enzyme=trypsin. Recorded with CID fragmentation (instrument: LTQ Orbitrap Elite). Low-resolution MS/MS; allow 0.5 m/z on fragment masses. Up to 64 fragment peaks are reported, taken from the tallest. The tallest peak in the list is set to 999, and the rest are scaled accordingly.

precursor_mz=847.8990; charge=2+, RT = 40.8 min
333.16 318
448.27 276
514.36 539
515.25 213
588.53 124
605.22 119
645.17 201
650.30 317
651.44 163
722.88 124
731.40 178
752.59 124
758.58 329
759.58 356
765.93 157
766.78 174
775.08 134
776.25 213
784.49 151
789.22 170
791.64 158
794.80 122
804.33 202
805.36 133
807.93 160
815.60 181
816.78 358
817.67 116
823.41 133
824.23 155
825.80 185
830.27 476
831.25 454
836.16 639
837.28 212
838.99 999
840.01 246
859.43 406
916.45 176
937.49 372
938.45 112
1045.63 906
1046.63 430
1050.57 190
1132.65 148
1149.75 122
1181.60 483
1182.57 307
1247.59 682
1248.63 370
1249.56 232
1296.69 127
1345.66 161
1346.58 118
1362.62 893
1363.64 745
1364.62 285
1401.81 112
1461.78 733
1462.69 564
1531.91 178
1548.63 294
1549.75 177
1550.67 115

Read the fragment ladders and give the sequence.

Precursor: m/z 847.8990; charge: 2+; neutral mass: 1693.783 Da.

y ions, from the C-terminus, starting at water plus a proton (19.018):
y(n) 333.16: +314.14 = tentatively K/Q + W, order unknown
y(n) 448.27: +115.11 = D
y(n) 650.30: +202.03 = tentatively A + M, or C + V, or D + S, or T + T, order unknown
y(n) 836.16: +185.86 = tentatively W, or A + D, or E + G, or S + V, order unknown
y(n) 937.49: +101.33 = T
y(n) 1050.57: +113.08 = L/I
y(n) 1181.60: +131.03 = M
y(n) 1296.69: +115.09 = D
The gap from the last y ion to the whole peptide (MH+) is 398.10, which corresponds to a stretch of undetermined residues

b fragments, read from the N-terminus, starting with one proton (1.007):
b(n) 514.36: +513.35 = a stretch of undetermined residues
b(n) 645.17: +130.81 = M
b(n) 758.58: +113.41 = L/I
b(n) 859.43: +100.85 = T
b(n) 916.45: +57.02 = G
b(n) 1045.63: +129.18 = E
b(n) 1132.65: +87.02 = S
b(n) 1247.59: +114.94 = D
b(n) 1362.62: +115.03 = D
b(n) 1461.78: +99.16 = V
b(n) 1548.63: +86.85 = S
Delta (MH+ - H2O - last b): 128.15 = K/Q

The steps fix (398.10 Da)DMLTGESDDVS(K/Q), where a mass stands for residues that they leave open. Any L could be I.

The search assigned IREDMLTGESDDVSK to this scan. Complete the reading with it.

IRE accounts for the 398.10 gap (calc. 398.228).
Peptide mass: 1693.783 Da (calculated).

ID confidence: 0.99
Matched peaks: 838.99 is precursor-H2O^2, 1045.63 is b9, 1362.62 is b12, 1363.64 is b12 iso1, 1461.78 is b13, 1247.59 is b11, 836.16 is y8, 1462.69 is b13 iso1, 514.36 is b4, 1181.60 is y11, 1046.63 is b9 iso1, 859.43 is b7, 937.49 is y9, 1248.63 is b11 iso1, 758.58 is b6, 333.16 is y3, 650.30 is y6, 1182.57 is y11 iso1, 1548.63 is b14, 448.27 is y4, 515.25 is b4 iso1, 837.28 is y8 iso1, 645.17 is b5, 1050.57 is y10, 731.40 is b13^2, 1549.75 is b14 iso1, 916.45 is b8, 651.44 is y6 iso1, 1345.66 is b12-NH3, 791.64 is y14^2, 1132.65 is b10, 775.08 is b14^2, 1296.69 is y12, 1346.58 is b12-NH3 iso1, 938.45 is y9 iso1